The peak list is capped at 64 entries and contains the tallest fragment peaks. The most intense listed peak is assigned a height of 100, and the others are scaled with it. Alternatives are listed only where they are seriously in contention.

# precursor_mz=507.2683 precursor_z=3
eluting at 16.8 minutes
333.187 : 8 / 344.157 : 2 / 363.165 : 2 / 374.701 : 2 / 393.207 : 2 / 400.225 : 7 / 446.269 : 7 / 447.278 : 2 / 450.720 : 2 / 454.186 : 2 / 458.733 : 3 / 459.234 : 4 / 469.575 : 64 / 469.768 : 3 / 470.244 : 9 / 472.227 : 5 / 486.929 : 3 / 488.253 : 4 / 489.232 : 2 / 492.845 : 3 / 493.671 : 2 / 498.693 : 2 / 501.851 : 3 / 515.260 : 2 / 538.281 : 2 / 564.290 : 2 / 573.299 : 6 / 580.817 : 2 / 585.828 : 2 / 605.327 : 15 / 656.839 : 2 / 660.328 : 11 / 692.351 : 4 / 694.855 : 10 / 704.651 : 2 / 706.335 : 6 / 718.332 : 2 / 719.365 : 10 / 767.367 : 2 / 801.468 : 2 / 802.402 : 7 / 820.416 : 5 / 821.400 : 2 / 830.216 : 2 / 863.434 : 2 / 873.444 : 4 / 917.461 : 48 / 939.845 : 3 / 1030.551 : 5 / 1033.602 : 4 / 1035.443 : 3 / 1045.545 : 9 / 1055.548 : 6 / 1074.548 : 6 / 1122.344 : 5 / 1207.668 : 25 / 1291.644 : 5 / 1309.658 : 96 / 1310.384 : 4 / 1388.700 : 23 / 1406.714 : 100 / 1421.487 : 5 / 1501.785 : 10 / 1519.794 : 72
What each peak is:
y3	333.19
TYK internal	393.21
y4	446.27
y9-NH3++	450.72
b8++	458.73
y9++	459.23
y13+++	469.58
y13-H2O++	694.86
y7	719.37
y8-H2O	802.40
y8	820.42
y9	917.46
y10	1045.55
b10	1074.55
y12-H2O	1291.64
y12	1309.66
y13-H2O	1388.70
y13	1406.71
parent	1519.79
Match: LPTYKPTDSAIASR (99%)
PTMs: none
Formula: C67H110N18O22
Mass error: -13.9 ppm
Intensity explained: 71%
Backbone bonds with an ion: 9 of 13
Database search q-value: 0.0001
Source protein: Transketolase (PDIGIT_LOCUS14142, A0A9W4XQW2)
Residues: 346-359
Measured neutral mass: 1518.783 Da
Residues the ladder does not order: T3-Y4, S9-A10, A12-R14

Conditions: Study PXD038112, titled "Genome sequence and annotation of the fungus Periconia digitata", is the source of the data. Source species: Periconia digitata. Experimental condition: strain: Y3 (CNCM I-4278); material: mycelium. enzyme=trypsin. For these measurements the instrument was timsTOF Pro.